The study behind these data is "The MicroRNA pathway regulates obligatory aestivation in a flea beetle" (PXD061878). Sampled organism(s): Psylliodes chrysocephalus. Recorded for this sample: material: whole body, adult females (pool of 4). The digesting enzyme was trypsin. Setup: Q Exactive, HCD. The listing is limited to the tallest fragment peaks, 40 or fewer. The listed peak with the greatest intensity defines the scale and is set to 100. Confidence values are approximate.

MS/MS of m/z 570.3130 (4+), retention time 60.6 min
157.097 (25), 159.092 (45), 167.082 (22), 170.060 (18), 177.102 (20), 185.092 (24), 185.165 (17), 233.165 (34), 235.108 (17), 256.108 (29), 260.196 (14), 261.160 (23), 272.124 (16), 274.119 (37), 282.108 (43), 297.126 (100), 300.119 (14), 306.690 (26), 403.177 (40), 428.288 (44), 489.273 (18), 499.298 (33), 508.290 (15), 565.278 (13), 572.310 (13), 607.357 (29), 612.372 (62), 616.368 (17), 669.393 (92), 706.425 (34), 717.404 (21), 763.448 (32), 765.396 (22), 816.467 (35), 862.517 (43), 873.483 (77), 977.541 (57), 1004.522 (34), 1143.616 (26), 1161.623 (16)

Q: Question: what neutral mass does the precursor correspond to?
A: In daltons, 2277.223, from (m/z − 1.00728) × 4.

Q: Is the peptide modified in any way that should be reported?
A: Modifications to report: none.

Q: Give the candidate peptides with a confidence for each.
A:
* IVAHSVVGVDPSIMGFGPSPAIK | almost certain

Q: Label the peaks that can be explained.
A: 157.10 [internal VG]; 167.08 [internal PS-H2O]; 185.09 [internal PS]; 185.17 [a2]; 260.20 [y2]; 272.12 [internal GVD]; 282.11 [internal DPS-H2O]; 300.12 [internal DPS]; 306.69 [y6++]; 428.29 [y4]; 489.27 [b10++]; 508.29 [b5]; 572.31 [b12-H2O++]; 607.36 [b6]; 612.37 [y6]; 669.39 [y7]; 706.43 [b7]; 763.45 [b8]; 816.47 [y8]; 862.52 [b9]; 873.48 [y9]; 977.54 [b10]; 1004.52 [y10]; 1143.62 [b12-H2O]; 1161.62 [b12]

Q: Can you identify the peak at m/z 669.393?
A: Ion: y7. m/z: 669.393. Corresponds to the last 7 residues (GPSPAIK), charge 1+.

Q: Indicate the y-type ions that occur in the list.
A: y2, y4, y6, y7, y8, y9 and y10.

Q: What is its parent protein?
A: Mitochondrial 3-ketoacyl-coa thiolase (PSYICH_LOCUS5255, A0A9P0CQI2), residues 282 to 304.